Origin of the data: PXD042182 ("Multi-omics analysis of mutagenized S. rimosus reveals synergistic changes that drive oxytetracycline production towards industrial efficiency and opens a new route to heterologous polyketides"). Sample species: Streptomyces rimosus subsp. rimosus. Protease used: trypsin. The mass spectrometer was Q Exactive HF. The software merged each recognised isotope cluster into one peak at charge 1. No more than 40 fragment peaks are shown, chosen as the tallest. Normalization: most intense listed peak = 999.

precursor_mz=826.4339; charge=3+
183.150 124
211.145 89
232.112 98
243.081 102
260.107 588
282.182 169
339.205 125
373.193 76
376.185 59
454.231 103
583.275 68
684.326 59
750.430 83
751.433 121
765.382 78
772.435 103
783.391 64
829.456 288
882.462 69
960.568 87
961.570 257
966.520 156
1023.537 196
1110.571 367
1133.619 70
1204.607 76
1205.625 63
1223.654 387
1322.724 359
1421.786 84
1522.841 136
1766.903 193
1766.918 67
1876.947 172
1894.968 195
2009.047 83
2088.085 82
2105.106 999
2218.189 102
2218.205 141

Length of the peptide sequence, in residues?
23 residues long.

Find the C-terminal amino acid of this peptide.
Arginine, R.

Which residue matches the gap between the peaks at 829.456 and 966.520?
The separation is 137.064, consistent with histidine (H) at residue mass 137.059.

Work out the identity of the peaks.
| m/z | ion |
|---|---|
| 772.435 | y7 |
| 829.456 | y8 |
| 966.520 | y9 |
| 1023.537 | y10 |
| 1110.571 | y11 |
| 1223.654 | y12 |
| 1322.724 | y13 |
| 1421.786 | y14 |
| 1522.841 | y15 |
| 1766.903 | y17 |
| 1894.968 | y18 |
| 2105.106 | y20 |
| 2218.189 | y21 |
| 260.107 | b2 |
| 373.193 | b3 |
| 1876.947 | y18-H2O |
| 2088.085 | y20-NH3 |
| 232.112 | a2 |
| 183.150 | int. LP-CO |
| 211.145 | int. LP |
| 339.205 | int. PLQ |
| 454.231 | int. PLQD |
| 583.275 | int. PLQDE |
| 684.326 | int. PLQDET |

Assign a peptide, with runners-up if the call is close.
VC[Carbamidomethyl]LPLQDETVVLSGHGPQTTIGR, confident